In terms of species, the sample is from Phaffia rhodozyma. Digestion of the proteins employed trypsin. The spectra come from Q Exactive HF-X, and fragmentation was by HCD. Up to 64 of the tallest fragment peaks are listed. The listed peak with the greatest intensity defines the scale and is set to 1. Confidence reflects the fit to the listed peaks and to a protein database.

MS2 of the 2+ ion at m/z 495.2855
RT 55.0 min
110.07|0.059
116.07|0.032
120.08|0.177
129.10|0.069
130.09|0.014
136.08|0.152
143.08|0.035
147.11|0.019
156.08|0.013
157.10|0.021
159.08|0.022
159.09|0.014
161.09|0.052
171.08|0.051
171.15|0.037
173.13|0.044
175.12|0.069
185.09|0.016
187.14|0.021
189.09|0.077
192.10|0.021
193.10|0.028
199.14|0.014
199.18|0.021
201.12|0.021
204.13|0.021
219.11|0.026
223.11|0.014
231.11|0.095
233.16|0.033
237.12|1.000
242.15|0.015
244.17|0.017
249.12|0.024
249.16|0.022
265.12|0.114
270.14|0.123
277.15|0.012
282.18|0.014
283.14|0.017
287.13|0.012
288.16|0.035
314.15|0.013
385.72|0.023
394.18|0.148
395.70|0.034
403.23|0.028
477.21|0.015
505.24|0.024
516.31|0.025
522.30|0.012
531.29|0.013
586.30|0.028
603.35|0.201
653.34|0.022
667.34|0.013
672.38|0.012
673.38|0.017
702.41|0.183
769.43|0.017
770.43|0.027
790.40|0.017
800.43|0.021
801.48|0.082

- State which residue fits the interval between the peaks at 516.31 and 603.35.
  Gap 87.04: serine (S), residue mass 87.03.

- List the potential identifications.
  STVVSLVER - high

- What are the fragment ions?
  a2 at 161.09, b2-18 at 171.08, y1 at 175.12, b2 at 189.09, b3-18 at 270.14, y2-17 at 287.13, b3 at 288.16, y3 at 403.23, y4 at 516.31, y5 at 603.35, y6 at 702.41, y7 at 801.48

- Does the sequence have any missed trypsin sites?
  None were missed.

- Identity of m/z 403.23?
  m/z 403.23 is due to y3, that is, the last 3 residues (VER), charge 1+.